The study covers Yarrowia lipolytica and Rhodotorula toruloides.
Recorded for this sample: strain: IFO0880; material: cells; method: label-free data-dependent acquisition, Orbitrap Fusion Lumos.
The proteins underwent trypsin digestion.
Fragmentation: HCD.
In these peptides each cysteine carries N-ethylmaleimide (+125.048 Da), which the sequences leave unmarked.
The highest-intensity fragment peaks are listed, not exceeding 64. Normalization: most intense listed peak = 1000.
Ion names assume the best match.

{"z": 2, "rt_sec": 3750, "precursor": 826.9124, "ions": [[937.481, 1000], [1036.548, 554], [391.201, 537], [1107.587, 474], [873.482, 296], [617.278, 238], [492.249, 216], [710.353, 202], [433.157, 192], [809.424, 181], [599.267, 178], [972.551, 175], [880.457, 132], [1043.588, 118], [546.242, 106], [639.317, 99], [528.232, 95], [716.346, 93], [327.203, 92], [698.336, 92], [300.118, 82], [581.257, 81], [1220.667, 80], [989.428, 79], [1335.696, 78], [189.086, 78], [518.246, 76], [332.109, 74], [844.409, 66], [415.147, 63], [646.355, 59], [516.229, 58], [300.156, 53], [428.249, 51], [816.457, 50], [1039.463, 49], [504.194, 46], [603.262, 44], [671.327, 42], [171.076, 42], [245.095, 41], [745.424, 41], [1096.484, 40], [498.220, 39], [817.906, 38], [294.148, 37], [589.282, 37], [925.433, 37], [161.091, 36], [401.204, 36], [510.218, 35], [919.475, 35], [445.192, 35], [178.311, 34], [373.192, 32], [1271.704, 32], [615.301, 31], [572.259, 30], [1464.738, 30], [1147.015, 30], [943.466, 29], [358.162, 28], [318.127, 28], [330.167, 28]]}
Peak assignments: a2 161.09, b2-H2O 171.08, b2 189.09, internal-PM[+15.9949] 245.10, y2 294.15, b3-H2O 300.12, internal-DLA 300.16, b3 318.13, y3-CH4SO 327.20, internal-SED 332.11, internal-EDL 358.16, y3-H2O 373.19, y3 391.20, b4-H2O 415.15, y4-CH4SO 428.25, b4 433.16, internal-SEDL 445.19, y4 492.25, a5 518.25, b5-H2O 528.23, b5 546.24, a6 589.28, b6-H2O 599.27, b6 617.28, y5 639.32, y6-CH4SO 646.36, b7-H2O 698.34, y6 710.35, b7 716.35, y7-CH4SO 745.42, y7 809.42, y8-CH4SO 816.46, prec-H2O^2+ 817.91, b9 844.41, y9-CH4SO 873.48, y8 880.46, y9-H2O 919.48, y9 937.48, b10 943.47, y10-CH4SO 972.55, y10 1036.55, y11-CH4SO 1043.59, y11 1107.59, y12 1220.67, y13-CH4SO 1271.70, y13 1335.70, y14 1464.74
Top candidate: TSEDLAVGAVAFTPM[+15.9949]K, firm
Mods: oxidation on M15
Elemental formula: C72H117N17O25S
Calculated monoisotopic mass: 1651.8127 Da
Error: -1.5 ppm
Intensity explained: 90%
Bonds covered: 13 of 15
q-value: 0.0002
Organism: Rhodotorula toruloides
Precursor neutral mass: 1651.810 Da